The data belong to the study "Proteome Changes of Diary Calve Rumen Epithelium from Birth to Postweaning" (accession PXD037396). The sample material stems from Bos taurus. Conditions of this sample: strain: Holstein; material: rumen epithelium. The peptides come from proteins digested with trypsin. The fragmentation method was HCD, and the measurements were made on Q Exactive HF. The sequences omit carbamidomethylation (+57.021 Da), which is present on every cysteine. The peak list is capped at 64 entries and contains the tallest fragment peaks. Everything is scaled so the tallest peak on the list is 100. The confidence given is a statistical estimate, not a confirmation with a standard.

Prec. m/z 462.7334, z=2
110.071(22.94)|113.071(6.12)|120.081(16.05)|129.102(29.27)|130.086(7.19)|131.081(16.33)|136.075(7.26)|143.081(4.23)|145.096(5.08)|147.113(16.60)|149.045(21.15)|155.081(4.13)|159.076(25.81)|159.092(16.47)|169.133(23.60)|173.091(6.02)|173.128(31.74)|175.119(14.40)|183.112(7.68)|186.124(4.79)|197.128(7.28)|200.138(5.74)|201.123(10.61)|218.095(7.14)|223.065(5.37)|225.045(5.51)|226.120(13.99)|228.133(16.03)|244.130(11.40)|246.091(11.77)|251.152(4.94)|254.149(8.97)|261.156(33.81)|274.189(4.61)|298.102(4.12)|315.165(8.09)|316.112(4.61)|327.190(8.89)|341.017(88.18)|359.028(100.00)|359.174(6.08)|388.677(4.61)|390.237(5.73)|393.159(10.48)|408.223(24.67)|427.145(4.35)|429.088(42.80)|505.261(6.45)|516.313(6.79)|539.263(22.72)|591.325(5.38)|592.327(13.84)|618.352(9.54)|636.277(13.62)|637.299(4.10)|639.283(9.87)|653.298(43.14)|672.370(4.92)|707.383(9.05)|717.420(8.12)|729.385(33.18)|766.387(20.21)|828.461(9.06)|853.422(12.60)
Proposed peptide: ASLNMFNK
Assignment confidence: 99%
Modifications: none
Monoisotopic mass: 923.4535 Da
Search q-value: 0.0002
Protein: Hydroxymethylglutaryl-CoA synthase, mitochondrial (HMGCS2, Q2KIE6)
Position in protein: 359-366
Stretches of unproven order: none
Assigned peaks:
immonium F 120.081
y1-H2O 129.102
y1-NH3 130.086
a2 131.081
y1 147.113
b2 159.076
y2-NH3 244.130
b3-H2O 254.149
y2 261.156
int(SLN) 315.165
int(LNM) 359.174
int(NMF) 393.159
y3 408.223
y4 539.263
y5-NH3 636.277
y5 653.298
y6 766.387
y7 853.422